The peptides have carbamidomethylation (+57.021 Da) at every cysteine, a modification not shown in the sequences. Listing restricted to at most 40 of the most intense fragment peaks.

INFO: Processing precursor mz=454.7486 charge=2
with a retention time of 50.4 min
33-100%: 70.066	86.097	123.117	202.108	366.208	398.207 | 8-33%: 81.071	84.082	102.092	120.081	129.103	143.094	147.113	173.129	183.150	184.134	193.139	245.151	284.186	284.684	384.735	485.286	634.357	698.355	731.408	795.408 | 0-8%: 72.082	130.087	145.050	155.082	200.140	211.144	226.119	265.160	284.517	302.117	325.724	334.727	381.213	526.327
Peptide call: LPGM(+15.99)LSFK
Assignment confidence: very high
Monoisotopic mass: 907.4837 Da | Explained intensity: 54% | Protein match: Light harvesting complex protein (LHCP6, D7FNP8)
Peak identities:
m/z 147.113: y1
m/z 381.213: y3
m/z 698.355: y6
m/z 795.408: y7
m/z 398.207: y7 2+
m/z 211.144: b2
m/z 129.103: y1-H2O
m/z 130.087: y1-NH3
m/z 634.357: y6-CH4SO
m/z 731.408: y7-CH4SO
m/z 366.208: y7-CH4SO 2+
m/z 183.150: a2
m/z 155.082: internal PG
m/z 302.117: internal PGM(+15.99)
m/z 70.066: immonium P
m/z 84.082: immonium K-NH3
m/z 86.097: immonium L/I
m/z 120.081: immonium F

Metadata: The sample was taken from Ectocarpus siliculosus. Sample details: strain: Ec32; material: histones from isolated nuclei; extract: acid-extracted histones, SDS-PAGE gel band, protease digest. Protease for the digest: trypsin. Mass spectrometer Q Exactive HF-X, fragmentation HCD.